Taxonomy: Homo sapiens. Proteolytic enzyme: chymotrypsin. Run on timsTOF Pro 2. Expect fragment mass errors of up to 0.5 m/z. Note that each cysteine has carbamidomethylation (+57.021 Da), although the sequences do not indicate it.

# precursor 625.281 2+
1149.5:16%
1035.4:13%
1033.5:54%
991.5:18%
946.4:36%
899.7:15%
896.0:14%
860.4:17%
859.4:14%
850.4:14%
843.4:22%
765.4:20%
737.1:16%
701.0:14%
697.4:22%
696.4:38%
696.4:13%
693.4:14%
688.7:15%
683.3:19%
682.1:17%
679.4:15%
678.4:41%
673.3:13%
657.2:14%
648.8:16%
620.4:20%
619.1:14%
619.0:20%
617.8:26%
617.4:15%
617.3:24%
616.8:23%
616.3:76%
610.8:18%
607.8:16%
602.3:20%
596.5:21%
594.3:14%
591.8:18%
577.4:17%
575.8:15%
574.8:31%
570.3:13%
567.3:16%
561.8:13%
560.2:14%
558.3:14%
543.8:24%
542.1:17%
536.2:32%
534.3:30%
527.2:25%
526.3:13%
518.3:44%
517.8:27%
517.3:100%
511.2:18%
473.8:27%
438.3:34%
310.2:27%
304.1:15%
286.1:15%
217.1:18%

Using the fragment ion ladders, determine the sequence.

Taking the precursor at m/z 625.281 with its charge of 2+, we get a neutral mass of 1248.547 Da.

Here is the y series, read from the C-terminus and starting from water plus a proton (19.018):
y2 310.2: +291.2 = perhaps C(+57.02) + M, or K/Q + Y (order unknown)
y3 438.3: +128.1 = K/Q
y4 567.3: +129.0 = E
y5 696.4: +129.1 = E
y6 859.4: +163.0 = Y
y7 946.4: +87.0 = S
y8 1033.5: +87.1 = S
From the end of the y ladder to the whole peptide (MH+): 216.1 = perhaps D + T, or E + S (order unknown)

Start at 1.007 (a proton) and follow the b series from the N-terminus:
b2 217.1: +216.1 = perhaps D + T, or E + S (order unknown)
b3 304.1: +87.0 = S
b ion 683.3: +379.2 = a gap, not read here

That gives (216.1 Da)SSYEE(K/Q)(291.2 Da); these steps do not settle the rest.

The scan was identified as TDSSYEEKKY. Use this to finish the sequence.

Gap 216.1 -> TD (216.075)
Gap 291.2 -> KY (291.158)
Whole peptide: calculated 1248.551 Da, measured 1248.547.

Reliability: confident, 99%
Identified fragments: 217.1 b_2; 286.1 b_3-H2O; 304.1 b_3; 310.2 y_2; 438.3 y_3; 473.8 y_7++; 517.3 y_8++; 536.2 b_5-H2O; 567.3 y_4; 574.8 y_9++; 616.3 precursor-H2O++; 683.3 b_6; 696.4 y_5; 697.4 y_5 M+1; 859.4 y_6; 946.4 y_7; 1033.5 y_8